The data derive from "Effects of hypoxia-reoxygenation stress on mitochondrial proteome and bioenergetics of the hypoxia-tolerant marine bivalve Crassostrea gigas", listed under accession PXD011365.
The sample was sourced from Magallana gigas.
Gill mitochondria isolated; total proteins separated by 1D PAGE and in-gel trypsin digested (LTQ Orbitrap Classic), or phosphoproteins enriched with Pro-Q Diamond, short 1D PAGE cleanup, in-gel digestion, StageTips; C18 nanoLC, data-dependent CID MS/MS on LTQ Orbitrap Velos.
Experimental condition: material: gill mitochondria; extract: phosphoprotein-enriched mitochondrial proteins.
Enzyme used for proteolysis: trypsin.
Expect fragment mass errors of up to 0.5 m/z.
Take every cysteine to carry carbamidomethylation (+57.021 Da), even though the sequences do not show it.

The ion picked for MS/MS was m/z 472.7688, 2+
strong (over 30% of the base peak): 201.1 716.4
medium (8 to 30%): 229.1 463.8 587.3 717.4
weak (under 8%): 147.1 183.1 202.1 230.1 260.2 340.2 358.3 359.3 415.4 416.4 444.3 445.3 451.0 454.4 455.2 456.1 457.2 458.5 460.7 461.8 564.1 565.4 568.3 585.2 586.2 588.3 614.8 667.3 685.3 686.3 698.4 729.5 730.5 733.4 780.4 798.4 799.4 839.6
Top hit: DLEDLVLK
Est. probability: 0.99
Modifications: none
Mass error: +0.5 ppm
Backbone bonds with an ion: 6 of 7
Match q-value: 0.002
Stretches of unproven order: D4-L5
Fragment assignments: 147.1: y1, 201.1: a2, 229.1: b2, 260.2: y2, 340.2: b3-H2O, 358.3: b3, 415.4: y7++, 454.4: y4-H2O, 463.8: precursor-H2O++, 586.2: b5, 587.3: y5, 588.3: y5 isotope, 685.3: b6, 686.3: b6 isotope, 716.4: y6, 717.4: y6 isotope, 780.4: b7-H2O, 798.4: b7, 799.4: b7 isotope